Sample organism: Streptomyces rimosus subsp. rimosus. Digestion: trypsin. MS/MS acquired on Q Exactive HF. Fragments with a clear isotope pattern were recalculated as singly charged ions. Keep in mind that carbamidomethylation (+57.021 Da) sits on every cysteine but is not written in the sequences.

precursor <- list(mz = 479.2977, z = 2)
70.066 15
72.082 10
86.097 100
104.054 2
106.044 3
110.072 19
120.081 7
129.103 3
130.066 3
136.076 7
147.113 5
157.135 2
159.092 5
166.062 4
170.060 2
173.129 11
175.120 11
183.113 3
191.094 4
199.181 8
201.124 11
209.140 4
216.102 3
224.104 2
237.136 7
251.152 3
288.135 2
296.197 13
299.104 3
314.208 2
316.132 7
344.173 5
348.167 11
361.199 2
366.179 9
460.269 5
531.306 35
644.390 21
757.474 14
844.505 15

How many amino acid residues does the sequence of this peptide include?
It has 8 residues.

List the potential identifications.
LSLIAVWR (0.99)

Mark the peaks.
- 72.08: immonium V
- 86.10: immonium L/I
- 159.09: immonium W
- 173.13: a2
- 175.12: y1
- 183.11: b2-H2O
- 201.12: b2
- 296.20: b3-H2O
- 314.21: b3
- 344.17: y2-NH3
- 361.20: y2
- 460.27: y3
- 531.31: y4
- 644.39: y5
- 757.47: y6
- 844.51: y7

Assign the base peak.
Peak m/z 86.097 -> immonium L/I: the immonium ion of leucine or isoleucine.

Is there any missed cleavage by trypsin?
No site was missed.

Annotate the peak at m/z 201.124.
The peak at m/z 201.124 is assigned to b2, which represents the first 2 residues (LS), charge 1+.